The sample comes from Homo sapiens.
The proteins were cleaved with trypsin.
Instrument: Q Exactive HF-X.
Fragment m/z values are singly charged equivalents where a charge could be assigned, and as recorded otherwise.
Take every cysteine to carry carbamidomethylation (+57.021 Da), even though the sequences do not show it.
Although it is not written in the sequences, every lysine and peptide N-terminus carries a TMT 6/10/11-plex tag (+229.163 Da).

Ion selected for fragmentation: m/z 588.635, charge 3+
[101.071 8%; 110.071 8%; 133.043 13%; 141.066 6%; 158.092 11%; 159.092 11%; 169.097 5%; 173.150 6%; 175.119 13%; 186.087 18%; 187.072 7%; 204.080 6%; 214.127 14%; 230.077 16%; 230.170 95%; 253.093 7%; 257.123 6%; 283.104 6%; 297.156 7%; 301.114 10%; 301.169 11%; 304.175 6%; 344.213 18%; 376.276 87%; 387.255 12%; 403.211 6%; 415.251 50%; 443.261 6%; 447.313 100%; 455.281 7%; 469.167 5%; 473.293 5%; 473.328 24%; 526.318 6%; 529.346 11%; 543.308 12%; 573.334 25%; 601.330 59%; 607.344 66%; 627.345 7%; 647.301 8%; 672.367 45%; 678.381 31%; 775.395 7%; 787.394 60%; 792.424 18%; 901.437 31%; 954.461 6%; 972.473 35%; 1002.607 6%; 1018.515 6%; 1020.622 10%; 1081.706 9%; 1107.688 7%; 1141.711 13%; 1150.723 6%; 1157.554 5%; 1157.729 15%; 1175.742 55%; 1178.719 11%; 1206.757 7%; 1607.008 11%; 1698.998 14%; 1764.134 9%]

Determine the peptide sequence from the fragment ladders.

Taking the precursor at m/z 588.635 with its charge of 3+, we get a neutral mass of 1762.883 Da.

y ions: C-terminus first, starting mass water plus a proton (19.018):
y1 376.276: +357.258 = K(+229.16)
y2 447.313: +71.037 = A
y3 607.344: +160.031 = C(+57.02)
y4 678.381: +71.037 = A
y5 792.424: +114.043 = N
Step from the last y ion to MH+: 971.47 = a stretch of undetermined residues

Series: b; read from: N-terminus; start: a proton (1.007):
b1 344.213: +343.206 = N with the terminal +229.16
b2 415.251: +71.038 = A
b3 601.330: +186.079 = W
b4 672.367: +71.037 = A
b5 787.394: +115.027 = D
b6 901.437: +114.043 = N
b7 972.473: +71.036 = A
b9 1157.554: +185.081 = possibly A + N, or G + Q (order not shown)
Going from the last b ion to the whole peptide (MH+ minus water): 588.33 = a stretch of undetermined residues

Calculated mass 1762.883 Da; matched peptide NAWADNANACAK.

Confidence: 0.99
Fragment ions:
133.04: C(cam) immonium
158.09: internal NA-CO
159.09: W immonium
186.09: internal NA
187.07: internal AD
230.08: internal DN
230.17: intact tag
257.12: internal ANA
301.11: internal ADN
304.18: y3++
344.21: b1
376.28: y1
387.26: a2
415.25: b2
447.31: y2
573.33: a3
601.33: b3
607.34: y3
672.37: b4
678.38: y4
775.40: y5-NH3
787.39: b5
792.42: y5
901.44: b6
954.46: b7-H2O
972.47: b7
1157.55: b9